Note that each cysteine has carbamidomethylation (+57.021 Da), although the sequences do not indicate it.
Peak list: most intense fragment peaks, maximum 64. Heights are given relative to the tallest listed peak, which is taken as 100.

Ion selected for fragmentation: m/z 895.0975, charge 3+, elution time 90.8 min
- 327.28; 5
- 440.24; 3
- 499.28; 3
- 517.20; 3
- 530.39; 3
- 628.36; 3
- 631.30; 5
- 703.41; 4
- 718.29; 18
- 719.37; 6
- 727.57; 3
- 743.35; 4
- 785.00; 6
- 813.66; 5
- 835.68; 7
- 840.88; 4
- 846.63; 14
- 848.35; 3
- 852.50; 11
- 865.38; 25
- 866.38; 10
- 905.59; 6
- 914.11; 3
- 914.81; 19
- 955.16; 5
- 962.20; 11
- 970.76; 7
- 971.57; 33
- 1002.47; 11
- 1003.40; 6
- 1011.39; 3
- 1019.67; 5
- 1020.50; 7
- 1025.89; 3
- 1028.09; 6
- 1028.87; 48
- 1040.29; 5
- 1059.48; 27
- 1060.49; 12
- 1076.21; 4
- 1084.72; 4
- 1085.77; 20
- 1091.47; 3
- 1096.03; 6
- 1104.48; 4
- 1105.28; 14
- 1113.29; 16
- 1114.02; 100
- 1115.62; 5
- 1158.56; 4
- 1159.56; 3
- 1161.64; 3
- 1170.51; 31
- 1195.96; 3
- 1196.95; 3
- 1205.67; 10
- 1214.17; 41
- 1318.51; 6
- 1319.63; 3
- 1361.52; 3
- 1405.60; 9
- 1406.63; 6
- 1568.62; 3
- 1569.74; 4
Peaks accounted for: 517.20 = y4+, 631.30 = y5+, 718.29 = y6+, 865.38 = y7+, 1002.47 = y8+, 1059.48 = y9+, 530.39 = y9++, 1158.56 = y10+, 1318.51 = y11+, 1405.60 = y12+, 703.41 = y12++, 1568.62 = y13+, 785.00 = y13++, 914.81 = y16++, 1028.87 = y18++, 1113.29 = y20++, 1170.51 = y21++, 852.50 = y23+++, 628.36 = b6+, 743.35 = b7+, 1115.62 = b11+, 499.28 = y4-H2O+, 848.35 = y7-NH3+, 962.20 = y17-H2O++, 1104.48 = y20-H2O++, 440.24 = b4-H2O+, 719.37 = y6+ isotope, 866.38 = y7+ isotope, 1003.40 = y8+ isotope, 1060.49 = y9+ isotope, 1159.56 = y10+ isotope, 1319.63 = y11+ isotope, 1406.63 = y12+ isotope
Match: (ac)-SKSIGIDLGTTYSCVGHFSNNRVE
Estimated probability: 0.99
Modifications: acetylation on the N-terminus | Theoretical neutral mass: 2682.2708 Da | Backbone bonds with an ion: 16 of 23 | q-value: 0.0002 | Measured neutral mass: 2682.271 Da | Order not fixed by the main ion series: K2-S3, G5-I6, G9-T11, N21-E24

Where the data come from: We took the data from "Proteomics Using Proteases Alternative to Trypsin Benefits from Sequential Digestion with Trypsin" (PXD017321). Origin (species): Schizosaccharomyces pombe OY26. Experimental condition: strain: oy26; material: whole cell lysate; extract: in-gel digest with GluC. The digest was prepared with Glu-C. Setup: LTQ Orbitrap Elite, CID. The fragment scans are low resolution (about ±0.5 m/z).